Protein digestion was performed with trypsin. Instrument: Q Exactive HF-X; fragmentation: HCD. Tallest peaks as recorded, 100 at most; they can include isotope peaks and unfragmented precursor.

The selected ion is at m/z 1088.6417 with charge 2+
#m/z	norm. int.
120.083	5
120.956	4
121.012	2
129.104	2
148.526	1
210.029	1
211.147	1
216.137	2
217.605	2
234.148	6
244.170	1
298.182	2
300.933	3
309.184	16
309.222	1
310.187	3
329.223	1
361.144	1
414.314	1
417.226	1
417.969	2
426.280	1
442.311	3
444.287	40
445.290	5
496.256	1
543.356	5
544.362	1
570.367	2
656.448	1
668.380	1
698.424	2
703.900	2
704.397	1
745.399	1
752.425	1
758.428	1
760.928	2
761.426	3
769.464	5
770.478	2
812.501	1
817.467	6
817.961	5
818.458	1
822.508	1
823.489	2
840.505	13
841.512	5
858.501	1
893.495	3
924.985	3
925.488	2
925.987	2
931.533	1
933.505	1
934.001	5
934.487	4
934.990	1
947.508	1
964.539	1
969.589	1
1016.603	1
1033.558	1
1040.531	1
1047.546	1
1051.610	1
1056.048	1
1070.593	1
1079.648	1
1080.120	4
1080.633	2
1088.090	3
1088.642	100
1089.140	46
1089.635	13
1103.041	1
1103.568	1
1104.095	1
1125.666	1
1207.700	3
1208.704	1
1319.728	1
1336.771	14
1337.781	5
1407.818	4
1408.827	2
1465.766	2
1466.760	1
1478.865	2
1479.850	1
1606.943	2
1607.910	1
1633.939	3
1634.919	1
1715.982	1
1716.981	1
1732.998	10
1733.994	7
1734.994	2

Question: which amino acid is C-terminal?
K, that is, lysine.

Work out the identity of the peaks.
234.148 y2, 444.287 y4, 543.356 y5, 656.448 y6, 770.478 y7, 969.589 y9, 1125.666 y11, 1336.771 y13, 1407.818 y14, 1478.865 y15, 216.137 b2, 329.223 b3, 442.311 b4, 570.367 b5, 698.424 b6, 769.464 b7, 840.505 b8, 1051.610 b10, 1207.700 b12, 668.380 b13^2, 703.900 b14^2, 760.928 b15^2, 1633.939 b16, 817.467 b16^2, 1732.998 b17, 129.104 y1-H2O, 426.280 y4-H2O, 1319.728 y13-NH3, 823.489 b8-NH3, 1715.982 b17-NH3, 414.314 a4, 1079.648 precursor-H2O^2, 1080.120 precursor-NH3^2, 1088.642 precursor^2, 211.147 PI internal, 298.182 PIS internal, 496.256 PNGVQ internal, 445.290 y4 M+1, 544.362 y5 M+1, 704.397 b14^2 M+1, 761.426 b15^2 M+1, 841.512 b8 M+1, 1089.140 precursor^2 M+1, 1089.635 precursor^2 M+2, 1208.704 b12 M+1, 1337.781 y13 M+1, 1408.827 y14 M+1, 1716.981 b17-NH3 M+1, 1733.994 b17 M+1, 1734.994 b17 M+2

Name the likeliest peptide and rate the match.
KSLIQQAAPNGVQANIVPISK (near certain)

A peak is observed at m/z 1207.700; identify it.
You are looking at b12 at m/z 1207.700, which corresponds to the first 12 residues (KSLIQQAAPNGV), charge 1+.

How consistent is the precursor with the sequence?
The m/z should be 1088.6261 in theory, so the error is +14.4 ppm.

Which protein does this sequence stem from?
PTS system mannose-specific EIIAB component (KII88_09040, A0AB35G189, Leuconostoc gelidum), residues 197 to 217 (shared; other genes: 2).

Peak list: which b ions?
b2, b3, b4, b5, b6, b7, b8, b10, b12, b13, b14, b15, b16 and b17.